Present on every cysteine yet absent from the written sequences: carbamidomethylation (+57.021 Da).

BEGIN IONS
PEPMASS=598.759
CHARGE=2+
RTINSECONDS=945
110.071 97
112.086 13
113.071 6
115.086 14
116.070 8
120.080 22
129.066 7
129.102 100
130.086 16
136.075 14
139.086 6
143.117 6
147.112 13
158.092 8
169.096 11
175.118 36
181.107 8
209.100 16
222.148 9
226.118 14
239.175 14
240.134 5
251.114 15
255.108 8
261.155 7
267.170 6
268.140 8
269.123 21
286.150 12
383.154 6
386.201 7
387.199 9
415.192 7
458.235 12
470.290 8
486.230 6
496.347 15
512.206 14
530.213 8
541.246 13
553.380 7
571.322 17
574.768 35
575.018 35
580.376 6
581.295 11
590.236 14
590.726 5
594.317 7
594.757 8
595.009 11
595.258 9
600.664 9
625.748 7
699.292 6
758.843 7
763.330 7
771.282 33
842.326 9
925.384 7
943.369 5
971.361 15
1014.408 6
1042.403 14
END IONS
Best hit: DRSEEEFER
Est. probability: 90%
Modified residues: none
Elemental formula: C48H73N15O21
Matched intensity: 13%
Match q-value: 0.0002
From protein: Nuclear factor related to kappa-B-binding protein (NFRKB, Q6P4R8)
Position in protein: 653-661
Organism: Homo sapiens
Measured neutral mass: 1195.503 Da
Peak identities:
immonium R-NH3: 112.086
immonium F: 120.080
y1-NH3: 158.092
y1: 175.118
b2-NH3: 255.108
y2-H2O: 286.150
y8²⁺: 541.246
y7: 925.384

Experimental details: The sample was taken from Homo sapiens. Sample details: strain: Expi293F; material: purified recombinant PBAF complex bound to acetylated nucleosome; treatment: DSS cross-linking with ADP-BeF3. Enzyme: trypsin. For these measurements the instrument was Q Exactive and fragmentation was done by HCD.